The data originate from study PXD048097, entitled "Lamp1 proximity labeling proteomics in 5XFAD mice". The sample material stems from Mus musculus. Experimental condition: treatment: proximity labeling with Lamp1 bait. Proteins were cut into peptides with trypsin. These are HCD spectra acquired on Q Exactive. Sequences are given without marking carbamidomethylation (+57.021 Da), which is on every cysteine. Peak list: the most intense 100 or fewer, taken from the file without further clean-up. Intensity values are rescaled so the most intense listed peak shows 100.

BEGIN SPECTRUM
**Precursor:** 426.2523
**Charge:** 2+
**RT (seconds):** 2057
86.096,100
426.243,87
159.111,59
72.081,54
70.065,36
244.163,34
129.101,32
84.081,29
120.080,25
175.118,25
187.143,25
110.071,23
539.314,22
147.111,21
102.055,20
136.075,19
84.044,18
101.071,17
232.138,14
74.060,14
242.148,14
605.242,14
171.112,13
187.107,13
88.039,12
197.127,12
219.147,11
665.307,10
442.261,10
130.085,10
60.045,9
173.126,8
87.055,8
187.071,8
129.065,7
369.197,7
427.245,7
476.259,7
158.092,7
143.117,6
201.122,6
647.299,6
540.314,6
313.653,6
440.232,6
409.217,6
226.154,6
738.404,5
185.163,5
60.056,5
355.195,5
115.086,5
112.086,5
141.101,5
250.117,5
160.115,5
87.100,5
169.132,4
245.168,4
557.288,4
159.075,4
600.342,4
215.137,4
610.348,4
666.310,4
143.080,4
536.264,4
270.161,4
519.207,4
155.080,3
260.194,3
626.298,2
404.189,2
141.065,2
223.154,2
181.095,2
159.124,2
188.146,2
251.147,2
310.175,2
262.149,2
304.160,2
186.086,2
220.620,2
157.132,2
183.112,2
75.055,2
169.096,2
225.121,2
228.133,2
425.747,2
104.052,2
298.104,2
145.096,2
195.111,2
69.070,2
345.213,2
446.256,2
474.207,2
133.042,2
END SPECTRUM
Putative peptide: LGAAPPPTK (fairly high)
Mods: none | Precursor error: -1.4 ppm | Bond coverage: 7 of 8 | Source protein: Vacuolar protein sorting-associated protein 18 homolog (Vps18, Q8R307) | Taxon: Mus musculus
Fragment matches:
86.096: L/I immonium
70.065: P immonium
129.101: y1-H2O
84.081: K-NH3 immonium
539.314: y5
147.111: y1
74.060: T immonium
242.148: b3
171.112: b2
442.261: y4
130.085: y1-NH3
143.117: a2
540.314: y5 13C
738.404: y8
87.100: L/I immonium 13C
610.348: y6
270.161: y5++
345.213: y3